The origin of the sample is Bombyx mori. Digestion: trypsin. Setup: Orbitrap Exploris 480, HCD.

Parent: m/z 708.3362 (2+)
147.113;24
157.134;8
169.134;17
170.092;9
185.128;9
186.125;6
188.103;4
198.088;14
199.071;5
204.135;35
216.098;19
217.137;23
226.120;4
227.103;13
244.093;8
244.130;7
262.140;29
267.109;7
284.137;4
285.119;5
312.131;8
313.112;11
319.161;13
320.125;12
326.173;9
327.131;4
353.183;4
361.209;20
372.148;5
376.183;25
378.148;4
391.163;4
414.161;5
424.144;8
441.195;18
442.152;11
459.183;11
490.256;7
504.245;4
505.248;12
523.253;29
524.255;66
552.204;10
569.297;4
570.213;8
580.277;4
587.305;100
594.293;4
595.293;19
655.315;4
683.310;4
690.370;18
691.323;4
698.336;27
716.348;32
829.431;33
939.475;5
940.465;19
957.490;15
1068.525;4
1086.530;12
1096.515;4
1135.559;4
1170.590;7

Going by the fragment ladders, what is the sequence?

Neutral precursor mass: 1414.658 Da, from m/z 708.3362 at charge 2+.

y ladder as read from the C-terminus, with water plus a proton (19.018) as the base:
y1 147.113: +128.095 = K
y2 262.140: +115.027 = D
y3 361.209: +99.069 = V
y4 490.256: +129.047 = E
y5 587.305: +97.049 = P
y6 716.348: +129.043 = E
y7 829.431: +113.083 = L/I
y8 957.490: +128.059 = Q
y9 1086.530: +129.040 = E
Gap from the last y ion to MH+: 329.14 = an unresolved gap

b series, read from the N-terminus, beginning at a proton (1.007):
b? 216.098: +215.091 = perhaps N + T, or Q + S (order unknown)
b? 459.183: +243.085 = perhaps D + Q, or E + N, or G + W (order unknown)

Joining the ladders at b 216.098 and y 1086.530: 114.04 = N

From these steps alone: [215.091 Da]NEQLEPEVDK. Read L as L or I.

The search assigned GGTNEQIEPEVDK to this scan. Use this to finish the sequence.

GGT weighs 215.091, for the gap of 215.091.
The whole peptide comes to 1414.658 Da, against 1414.658 measured.

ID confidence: 99%
Fragment assignments: {"y1": 147.113, "y2": 262.140, "y3": 361.209, "y4": 490.256, "y5": 587.305, "y6": 716.348, "y7": 829.431, "y8": 957.490, "y9": 1086.530, "b3": 216.098, "b5": 459.183, "y2-H2O": 244.130, "y5-H2O": 569.297, "y6-H2O": 698.336, "y8-H2O": 939.475, "y8-NH3": 940.465, "y9-H2O": 1068.525, "b3-H2O": 198.088, "b4-H2O": 312.131, "b4-NH3": 313.112, "b6-NH3": 570.213, "a3": 188.103, "internal EP": 227.103, "internal NE": 244.093, "internal PEV": 326.173, "internal PEVD": 441.195}